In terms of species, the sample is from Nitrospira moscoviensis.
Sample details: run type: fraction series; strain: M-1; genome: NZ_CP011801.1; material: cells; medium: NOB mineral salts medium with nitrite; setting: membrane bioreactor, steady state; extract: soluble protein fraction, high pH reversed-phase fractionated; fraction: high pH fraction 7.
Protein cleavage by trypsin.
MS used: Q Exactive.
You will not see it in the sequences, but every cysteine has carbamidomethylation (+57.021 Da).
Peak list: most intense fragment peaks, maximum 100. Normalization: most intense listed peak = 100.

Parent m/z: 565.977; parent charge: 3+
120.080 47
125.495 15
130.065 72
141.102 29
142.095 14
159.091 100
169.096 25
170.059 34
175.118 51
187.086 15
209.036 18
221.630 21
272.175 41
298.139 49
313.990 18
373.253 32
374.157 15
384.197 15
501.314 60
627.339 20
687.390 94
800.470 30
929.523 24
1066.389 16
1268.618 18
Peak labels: {"imm(W)": 159.09, "y5": 687.39, "y4": 501.31, "y1": 175.12, "int. PAE": 298.14, "a2": 272.18, "y3": 373.25, "y6": 800.47, "int. PA-CO": 141.10, "int. PA": 169.10, "y7": 929.52}
Peptide matches: {"WLGEIPAEIWQVVR": "90%"}
Mods: none; Elemental formula: C81H122N20O20; Calculated mass: 1694.9144 Da; Matched intensity: 61%; Backbone bonds with an ion: 6 of 13; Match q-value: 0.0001; From protein: Precorrin-3B C(17)-methyltransferase (NITMOv2_1600, A0A0K2GAY4); Location: 117-130; Taxon: Nitrospira moscoviensis